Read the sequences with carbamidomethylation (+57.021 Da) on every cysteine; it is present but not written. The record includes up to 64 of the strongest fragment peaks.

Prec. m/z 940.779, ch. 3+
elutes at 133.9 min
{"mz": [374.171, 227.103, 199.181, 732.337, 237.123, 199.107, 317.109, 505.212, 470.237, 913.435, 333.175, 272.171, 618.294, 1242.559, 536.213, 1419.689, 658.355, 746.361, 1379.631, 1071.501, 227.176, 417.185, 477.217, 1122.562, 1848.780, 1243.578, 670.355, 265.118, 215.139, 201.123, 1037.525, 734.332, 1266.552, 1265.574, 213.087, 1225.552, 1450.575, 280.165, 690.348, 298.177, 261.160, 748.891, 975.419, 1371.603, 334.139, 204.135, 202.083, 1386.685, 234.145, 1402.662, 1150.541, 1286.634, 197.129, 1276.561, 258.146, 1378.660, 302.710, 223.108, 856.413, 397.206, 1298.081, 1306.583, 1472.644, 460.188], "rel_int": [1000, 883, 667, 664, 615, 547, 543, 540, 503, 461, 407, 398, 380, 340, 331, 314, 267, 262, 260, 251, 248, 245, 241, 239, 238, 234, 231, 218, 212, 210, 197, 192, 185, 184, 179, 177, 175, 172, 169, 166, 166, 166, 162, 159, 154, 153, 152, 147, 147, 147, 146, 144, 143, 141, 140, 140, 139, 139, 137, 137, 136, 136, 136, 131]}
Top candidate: IIPEFMIQGGDFTEGNGTGGESIHGEK
Match probability: 0.90
Next best: -
Calculated monoisotopic mass: 2819.3072 Da
Matched intensity: 40%
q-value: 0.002
Protein match: Peptidyl-prolyl cis-trans isomerase 2 (cyn-2, P52010)
Protein positions: 63-89
Taxon: Caenorhabditis elegans
Order not fixed by the main ion series: P3-Q8, G9-F12, G15-N16, G17-T18, G20-E21, S22-I23, G25-K27
Peak labels:
m/z 199.181: a2
m/z 227.103: y4-NH3^2+
m/z 227.176: b2
m/z 258.146: y2-H2O
m/z 333.175: y3
m/z 374.171: PEF internal
m/z 470.237: y4
m/z 505.212: PEFM internal
m/z 618.294: PEFMI internal
m/z 670.355: y6
m/z 856.413: y8
m/z 913.435: y9
m/z 1071.501: y11
m/z 1225.552: y13-NH3
m/z 1242.559: y13
m/z 1371.603: y14
m/z 1472.644: y15
m/z 1848.780: y19

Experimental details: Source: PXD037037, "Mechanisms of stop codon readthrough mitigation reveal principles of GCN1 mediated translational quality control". Species listed for the study: Caenorhabditis elegans and Homo sapiens. Protein cleavage by trypsin. Fragmentation was carried out by HCD, with Q Exactive HF as the instrument.